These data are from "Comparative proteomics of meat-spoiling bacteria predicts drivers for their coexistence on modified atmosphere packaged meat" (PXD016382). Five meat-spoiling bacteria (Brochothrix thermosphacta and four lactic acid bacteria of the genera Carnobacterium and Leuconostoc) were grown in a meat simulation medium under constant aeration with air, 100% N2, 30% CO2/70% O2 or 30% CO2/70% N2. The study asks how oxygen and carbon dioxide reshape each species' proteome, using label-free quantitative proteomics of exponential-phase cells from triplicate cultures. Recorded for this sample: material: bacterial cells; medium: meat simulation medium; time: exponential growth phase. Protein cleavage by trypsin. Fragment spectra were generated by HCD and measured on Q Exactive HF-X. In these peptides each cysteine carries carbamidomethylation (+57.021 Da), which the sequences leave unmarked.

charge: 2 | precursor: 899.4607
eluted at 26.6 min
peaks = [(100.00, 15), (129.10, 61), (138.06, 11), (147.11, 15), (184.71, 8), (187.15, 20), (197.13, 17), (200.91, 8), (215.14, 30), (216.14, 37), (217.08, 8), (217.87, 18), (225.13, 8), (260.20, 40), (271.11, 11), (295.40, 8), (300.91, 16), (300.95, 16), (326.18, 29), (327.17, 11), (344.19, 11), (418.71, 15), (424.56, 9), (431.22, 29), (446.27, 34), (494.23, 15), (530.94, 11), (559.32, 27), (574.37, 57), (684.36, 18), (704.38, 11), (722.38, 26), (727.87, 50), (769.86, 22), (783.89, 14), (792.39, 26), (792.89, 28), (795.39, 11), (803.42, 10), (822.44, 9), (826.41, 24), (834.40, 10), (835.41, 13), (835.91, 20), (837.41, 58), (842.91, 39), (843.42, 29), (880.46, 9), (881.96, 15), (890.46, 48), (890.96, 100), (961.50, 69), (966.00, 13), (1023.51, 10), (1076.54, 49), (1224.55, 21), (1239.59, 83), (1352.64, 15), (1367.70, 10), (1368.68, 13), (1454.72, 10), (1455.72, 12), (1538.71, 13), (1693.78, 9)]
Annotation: 147.11 is y1 | 260.20 is y2 | 446.27 is y4 | 574.37 is y5 | 803.42 is y7 | 961.50 is y9 | 1076.54 is y10 | 1239.59 is y11 | 1367.70 is y12 | 684.36 is y12^2+ | 1454.72 is y13 | 727.87 is y13^2+ | 792.39 is y14^2+ | 842.91 is y15^2+ | 215.14 is b2 | 344.19 is b3 | 431.22 is b4 | 559.32 is b5 | 722.38 is b6 | 837.41 is b7 | 1224.55 is b11 | 1352.64 is b12 | 1538.71 is b14 | 769.86 is b14^2+ | 826.41 is b15^2+ | 129.10 is y1-H2O | 783.89 is y14-NH3^2+ | 834.40 is y15-NH3^2+ | 197.13 is b2-H2O | 326.18 is b3-H2O | 704.38 is b6-H2O | 187.15 is a2 | 890.46 is prec-H2O^2+ | 890.96 is prec-NH3^2+ | 216.14 is internal SK | 217.08 is internal ES | 494.23 is internal SKYD | 792.89 is y14^2+ iso1 | 1455.72 is y13 iso1
Rank 1: ITESKYDGTNDKGELK (secure)
Modified residues: none | Molecular formula: C76H124N20O30 | Theoretical neutral mass: 1796.8792 Da | Precursor error: +15.4 ppm | Intensity explained: 79% | Bond coverage: 12 of 15 | Stretches of unproven order: G8-T9, N10-D11, G13-E14